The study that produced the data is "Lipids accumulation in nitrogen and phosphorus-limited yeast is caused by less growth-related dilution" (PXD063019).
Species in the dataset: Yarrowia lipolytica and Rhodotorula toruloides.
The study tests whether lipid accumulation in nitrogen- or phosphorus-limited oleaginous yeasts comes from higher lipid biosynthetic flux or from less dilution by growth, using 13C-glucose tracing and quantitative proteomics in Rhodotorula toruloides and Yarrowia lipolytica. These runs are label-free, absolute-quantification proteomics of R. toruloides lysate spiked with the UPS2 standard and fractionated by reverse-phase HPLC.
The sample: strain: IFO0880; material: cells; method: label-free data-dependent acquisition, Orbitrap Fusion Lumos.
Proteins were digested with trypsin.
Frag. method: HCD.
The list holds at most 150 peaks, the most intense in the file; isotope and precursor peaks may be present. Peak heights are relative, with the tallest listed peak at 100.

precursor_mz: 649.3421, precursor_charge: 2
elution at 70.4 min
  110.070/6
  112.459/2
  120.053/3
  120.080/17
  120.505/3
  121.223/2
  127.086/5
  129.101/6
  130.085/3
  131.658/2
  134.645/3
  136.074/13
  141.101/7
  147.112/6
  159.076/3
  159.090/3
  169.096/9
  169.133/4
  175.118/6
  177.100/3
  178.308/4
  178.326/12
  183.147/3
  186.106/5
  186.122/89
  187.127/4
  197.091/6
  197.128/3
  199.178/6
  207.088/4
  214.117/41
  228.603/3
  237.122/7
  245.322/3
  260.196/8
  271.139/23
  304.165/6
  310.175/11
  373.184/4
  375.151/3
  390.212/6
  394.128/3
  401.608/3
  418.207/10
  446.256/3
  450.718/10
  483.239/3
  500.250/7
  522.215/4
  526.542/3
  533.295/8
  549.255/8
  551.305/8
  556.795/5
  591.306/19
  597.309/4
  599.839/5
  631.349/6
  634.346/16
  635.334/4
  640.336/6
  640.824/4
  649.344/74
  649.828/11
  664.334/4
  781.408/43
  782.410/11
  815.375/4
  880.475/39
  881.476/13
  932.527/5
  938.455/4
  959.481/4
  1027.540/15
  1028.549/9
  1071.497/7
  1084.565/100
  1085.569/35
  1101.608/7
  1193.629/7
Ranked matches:
  NVGFVFTSADLK [almost certain, 99%]
Mass error: -1.4 ppm; Backbone bonds with an ion: 9 of 11; Observed mass: 1296.670 Da; Cleavage: one end was not made by the enzyme; Order taken from the database: N1-V2, A9-D10
Explained peaks: immonium F at 120.080, y1-H2O at 129.101, y1-NH3 at 130.085, y1 at 147.112, int(SA) at 159.076, a2 at 186.122, a2 13C at 187.127, b2-NH3 at 197.091, b2 at 214.117, y2 at 260.196, b3 at 271.139, int(VGF) at 304.165, int(TSAD) at 375.151, a4 at 390.212, b4 at 418.207, y4 at 446.256, b5-NH3 at 500.250, y5 at 533.295, y6 at 634.346, parent-H2O++ at 640.336, parent-NH3++ at 640.824, parent++ at 649.344, b6 at 664.334, y7 at 781.408, y7 13C at 782.410, y8 at 880.475, y8 13C at 881.476, y9 at 1027.540, y9 13C at 1028.549, y10 at 1084.565, y10 13C at 1085.569